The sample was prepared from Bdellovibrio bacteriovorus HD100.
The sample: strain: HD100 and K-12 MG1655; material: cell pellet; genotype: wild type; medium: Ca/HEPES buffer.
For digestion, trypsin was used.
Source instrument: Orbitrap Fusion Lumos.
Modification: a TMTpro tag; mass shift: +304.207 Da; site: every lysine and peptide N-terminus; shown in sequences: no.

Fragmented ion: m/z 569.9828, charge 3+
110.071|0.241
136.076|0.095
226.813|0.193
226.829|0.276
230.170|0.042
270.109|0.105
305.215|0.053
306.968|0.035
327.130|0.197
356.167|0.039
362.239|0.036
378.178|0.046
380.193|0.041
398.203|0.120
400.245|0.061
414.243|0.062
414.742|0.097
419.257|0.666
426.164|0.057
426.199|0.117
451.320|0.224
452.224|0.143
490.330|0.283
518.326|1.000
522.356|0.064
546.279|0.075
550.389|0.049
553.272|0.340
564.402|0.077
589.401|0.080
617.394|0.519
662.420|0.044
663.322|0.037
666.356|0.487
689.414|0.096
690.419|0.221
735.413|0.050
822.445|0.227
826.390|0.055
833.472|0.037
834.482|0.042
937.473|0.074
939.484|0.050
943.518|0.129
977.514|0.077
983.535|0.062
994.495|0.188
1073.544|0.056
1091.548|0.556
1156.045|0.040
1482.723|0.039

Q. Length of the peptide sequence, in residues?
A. Its length is 14 residues.

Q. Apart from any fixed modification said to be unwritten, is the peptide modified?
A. No modification to report.

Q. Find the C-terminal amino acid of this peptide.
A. Residue: arginine (R).

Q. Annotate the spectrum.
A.
immonium Y 136.08
int PGD 270.11
tag ion 305.22
int PGDG 327.13
y3-NH3 378.18
b1 419.26
int PGDGV 426.20
y4 452.22
a2 490.33
b2 518.33
y11++ 546.28
y5 553.27
a3 589.40
b3 617.39
y6 666.36
y8 822.45
y9 937.47
b7 943.52
y10 994.50
y11-H2O 1073.54
y11 1091.55

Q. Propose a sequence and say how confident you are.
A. NVVPGDGVITGYGR, 99%

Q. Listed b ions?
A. b1, b2, b3 and b7.

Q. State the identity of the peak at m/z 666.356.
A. The peak at m/z 666.356 is the ion y6, which here means the last 6 residues (ITGYGR), charge 1+.